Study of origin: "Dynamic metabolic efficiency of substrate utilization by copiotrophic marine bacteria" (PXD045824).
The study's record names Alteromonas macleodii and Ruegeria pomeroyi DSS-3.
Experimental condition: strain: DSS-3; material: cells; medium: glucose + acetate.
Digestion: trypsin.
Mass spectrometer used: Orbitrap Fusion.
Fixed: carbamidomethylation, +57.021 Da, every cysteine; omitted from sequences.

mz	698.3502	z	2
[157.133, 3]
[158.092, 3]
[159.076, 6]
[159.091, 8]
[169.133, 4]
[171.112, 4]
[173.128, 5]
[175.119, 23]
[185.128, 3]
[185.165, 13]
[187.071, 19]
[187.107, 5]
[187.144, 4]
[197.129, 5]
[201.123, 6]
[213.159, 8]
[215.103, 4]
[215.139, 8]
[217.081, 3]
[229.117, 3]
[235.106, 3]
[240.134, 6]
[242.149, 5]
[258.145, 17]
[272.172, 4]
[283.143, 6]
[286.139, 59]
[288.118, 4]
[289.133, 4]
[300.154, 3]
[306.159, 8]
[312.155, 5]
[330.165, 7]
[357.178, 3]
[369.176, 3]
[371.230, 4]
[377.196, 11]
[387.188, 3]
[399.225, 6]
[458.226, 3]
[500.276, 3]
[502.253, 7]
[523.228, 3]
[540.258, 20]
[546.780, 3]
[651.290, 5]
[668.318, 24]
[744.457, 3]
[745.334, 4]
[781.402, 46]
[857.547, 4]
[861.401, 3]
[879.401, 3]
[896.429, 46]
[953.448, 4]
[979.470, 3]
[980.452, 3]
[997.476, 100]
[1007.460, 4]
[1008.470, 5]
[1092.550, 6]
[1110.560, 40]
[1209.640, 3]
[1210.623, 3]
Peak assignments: {"175.119": "y1", "306.159": "y2", "377.196": "y3", "540.258": "y4", "668.318": "y5", "781.402": "y6", "896.429": "y7", "997.476": "y8", "1110.560": "y9", "187.071": "b2", "286.139": "b3", "399.225": "b4", "500.276": "b5", "158.092": "y1-NH3", "289.133": "y2-NH3", "523.228": "y4-NH3", "651.290": "y5-NH3", "879.401": "y7-NH3", "979.470": "y8-H2O", "980.452": "y8-NH3", "1092.550": "y9-H2O", "546.780": "y9-H2O(2+)", "159.076": "a2", "258.145": "a3", "371.230": "a4", "185.165": "VL-CO internal", "187.107": "DV-CO internal", "187.144": "LT-CO internal", "197.129": "LT-H2O internal", "201.123": "DL-CO internal", "213.159": "VL internal", "215.103": "DV internal", "215.139": "LT internal", "217.081": "TD internal", "229.117": "DL internal", "235.106": "YA internal", "242.149": "LQ internal", "312.155": "LTD-H2O internal", "330.165": "LTD internal", "357.178": "DLQ internal", "458.226": "TDLQ internal"}
Proposed peptides:
1. ADVLTDLQYAMR - very strong
Molecular formula: C60H98N16O20S; Monoisotopic mass: 1394.6864 Da; Precursor mass error: -0.4 ppm; Intensity explained: 85%; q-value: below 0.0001; From protein: Efflux pump membrane transporter (SPO1397, Q5LTL7); Protein positions: 176-187; Organism: Ruegeria pomeroyi; Order not fixed by the main ion series: A1-D2